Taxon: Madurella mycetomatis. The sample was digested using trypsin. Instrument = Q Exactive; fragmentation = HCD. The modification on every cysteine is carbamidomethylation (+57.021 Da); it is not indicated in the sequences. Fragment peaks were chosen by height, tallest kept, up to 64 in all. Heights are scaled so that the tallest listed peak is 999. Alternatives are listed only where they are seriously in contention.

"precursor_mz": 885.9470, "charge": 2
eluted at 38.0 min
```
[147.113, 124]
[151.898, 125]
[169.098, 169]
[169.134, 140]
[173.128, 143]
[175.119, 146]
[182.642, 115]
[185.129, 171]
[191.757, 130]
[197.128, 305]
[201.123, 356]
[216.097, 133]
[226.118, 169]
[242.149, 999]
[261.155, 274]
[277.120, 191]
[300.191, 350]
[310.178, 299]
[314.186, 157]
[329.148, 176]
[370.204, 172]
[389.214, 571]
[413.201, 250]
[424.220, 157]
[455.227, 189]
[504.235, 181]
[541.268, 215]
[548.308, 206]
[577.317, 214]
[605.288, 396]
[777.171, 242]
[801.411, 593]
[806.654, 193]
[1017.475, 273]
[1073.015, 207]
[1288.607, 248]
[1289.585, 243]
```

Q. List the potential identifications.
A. GAIQLAEASEPVTDGANK
Conf.: 99%

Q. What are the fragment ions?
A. 242.149 b3, 801.411 y8, 389.214 y4, 605.288 y6, 201.123 int VT, 197.128 int PV, 261.155 y2, 1017.475 y10, 413.201 int SEPV, 1288.607 y13, 504.235 y5, 370.204 b4, 185.129 int AI, 173.128 int VT-CO, 169.134 int PV-CO, 147.113 y1